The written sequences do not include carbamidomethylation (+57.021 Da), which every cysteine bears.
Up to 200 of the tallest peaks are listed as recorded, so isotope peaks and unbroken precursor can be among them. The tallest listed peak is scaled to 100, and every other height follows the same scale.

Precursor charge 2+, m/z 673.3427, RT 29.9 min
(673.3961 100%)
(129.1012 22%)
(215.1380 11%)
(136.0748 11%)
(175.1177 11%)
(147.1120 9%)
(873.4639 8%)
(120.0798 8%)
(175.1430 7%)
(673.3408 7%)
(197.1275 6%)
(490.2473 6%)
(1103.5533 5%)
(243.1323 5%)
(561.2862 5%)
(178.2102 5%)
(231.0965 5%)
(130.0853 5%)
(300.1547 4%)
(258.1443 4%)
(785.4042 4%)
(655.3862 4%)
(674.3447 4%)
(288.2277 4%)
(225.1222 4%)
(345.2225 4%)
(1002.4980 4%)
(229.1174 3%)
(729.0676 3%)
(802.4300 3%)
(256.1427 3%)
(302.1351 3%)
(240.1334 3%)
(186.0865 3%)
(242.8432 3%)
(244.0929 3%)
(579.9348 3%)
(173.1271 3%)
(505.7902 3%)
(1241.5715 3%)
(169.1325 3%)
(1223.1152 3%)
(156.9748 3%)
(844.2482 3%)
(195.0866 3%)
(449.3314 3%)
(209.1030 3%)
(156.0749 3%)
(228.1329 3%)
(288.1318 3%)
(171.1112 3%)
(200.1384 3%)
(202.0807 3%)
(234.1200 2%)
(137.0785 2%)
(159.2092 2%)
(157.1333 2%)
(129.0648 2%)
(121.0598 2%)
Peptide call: ELTEAQIADVEK, 99%
Mods: none; Precursor error: -4.8 ppm; Explained intensity: 30%; Bonds covered: 7 of 11; Protein: Probable transcriptional regulatory protein Fjoh_2560 (Fjoh_2560, A5FGS7); Location: 205-216; Taxon: Flavobacterium johnsoniae; Observed mass: 1344.671 Da
Interpreted peaks: y1-H2O at 129.1012; a2 at 215.1380; y1 at 147.1120; y8 at 873.4639; precursor^2 at 673.3408; y4 at 490.2473; y10 at 1103.5533; b2 at 243.1323; y5 at 561.2862; y1-NH3 at 130.0853; IAD internal at 300.1547; y2-H2O at 258.1443; b7 at 785.4042; b2-H2O at 225.1222; y9 at 1002.4980; y7 at 802.4300; TEA internal at 302.1351

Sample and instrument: The sample is from Flavobacterium johnsoniae UW101. Cells fractionated into membrane, soluble and culture fluid; SDS-PAGE, 12 gel bands excised, in-gel trypsin digestion; label-free LC-MS/MS on Orbitrap Fusion Lumos. Sample conditions: strain: UW101; material: soluble fraction; extract: SDS-PAGE gel bands, trypsin digest. Proteins were proteolysed with trypsin. Instrument: Orbitrap Fusion Lumos.